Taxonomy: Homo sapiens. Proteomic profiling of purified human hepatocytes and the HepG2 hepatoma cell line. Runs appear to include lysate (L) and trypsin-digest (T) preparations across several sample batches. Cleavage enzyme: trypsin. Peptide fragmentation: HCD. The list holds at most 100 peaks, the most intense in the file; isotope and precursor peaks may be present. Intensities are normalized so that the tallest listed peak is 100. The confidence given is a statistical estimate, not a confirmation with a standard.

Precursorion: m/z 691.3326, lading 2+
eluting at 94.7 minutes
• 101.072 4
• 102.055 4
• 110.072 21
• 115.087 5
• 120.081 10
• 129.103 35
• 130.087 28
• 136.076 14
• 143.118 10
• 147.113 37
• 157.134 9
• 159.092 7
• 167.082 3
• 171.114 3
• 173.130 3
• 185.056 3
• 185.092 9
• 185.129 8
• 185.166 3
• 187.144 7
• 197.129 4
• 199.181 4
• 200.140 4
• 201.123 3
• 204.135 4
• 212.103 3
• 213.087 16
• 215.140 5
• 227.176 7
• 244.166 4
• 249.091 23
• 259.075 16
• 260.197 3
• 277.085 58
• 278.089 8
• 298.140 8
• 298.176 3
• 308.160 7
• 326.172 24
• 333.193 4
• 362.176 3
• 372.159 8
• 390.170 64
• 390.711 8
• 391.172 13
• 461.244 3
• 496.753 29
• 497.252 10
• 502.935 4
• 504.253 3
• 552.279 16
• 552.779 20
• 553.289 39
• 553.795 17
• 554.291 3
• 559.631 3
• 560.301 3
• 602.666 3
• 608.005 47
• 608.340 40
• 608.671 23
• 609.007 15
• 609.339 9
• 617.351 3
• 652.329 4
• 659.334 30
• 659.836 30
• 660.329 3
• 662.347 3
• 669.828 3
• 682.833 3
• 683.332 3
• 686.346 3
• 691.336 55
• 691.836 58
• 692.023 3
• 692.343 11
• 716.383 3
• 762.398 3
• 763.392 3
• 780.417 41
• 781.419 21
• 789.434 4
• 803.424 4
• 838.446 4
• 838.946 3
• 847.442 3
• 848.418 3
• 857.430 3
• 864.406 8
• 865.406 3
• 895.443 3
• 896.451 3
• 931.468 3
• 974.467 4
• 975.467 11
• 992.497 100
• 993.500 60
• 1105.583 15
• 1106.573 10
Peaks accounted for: 101.072 (imm Q); 102.055 (imm E); 129.103 (y1-H2O); 130.087 (y1-NH3); 136.076 (imm Y); 147.113 (y1); 159.092 (imm W); 213.087 (b2-CH4SO); 249.091 (a2); 259.075 (b2-H2O); 277.085 (b2); 278.089 (b2 M+1); 326.172 (b3-CH4SO); 333.193 (y2); 362.176 (a3); 372.159 (b3-H2O); 390.170 (b3); 390.711 (y5 2+); 391.172 (b3 M+1); 496.753 (y7 2+); 497.252 (y7 2+ M+1); 553.289 (y8 2+); 553.795 (y8 2+ M+1); 617.351 (y4); 659.334 (prec-CH4SO 2+); 659.836 (prec-CH4SO 2+ M+1); 691.336 (prec 2+); 691.836 (prec 2+ M+1); 692.343 (prec 2+ M+2); 780.417 (y5); 781.419 (y5 M+1); 895.443 (y6); 896.451 (y6 M+1); 975.467 (y7-NH3); 992.497 (y7); 993.500 (y7 M+1); 1105.583 (y8)
Proposed sequence: M(ox)ELPDYRQWK
Assignment confidence: 0.99
Mods: oxidation on M1 | Calculated monoisotopic mass: 1380.6496 Da | Precursor error: +0.7 ppm | Matched intensity: 68% | Protein: NADH dehydrogenase [ubiquinone] 1 beta subcomplex subunit 3 (NDUFB3, O43676) | Species: Homo sapiens | Neutral mass: 1380.651 Da | Residues the ladder does not order: M1-E2, R7-Q8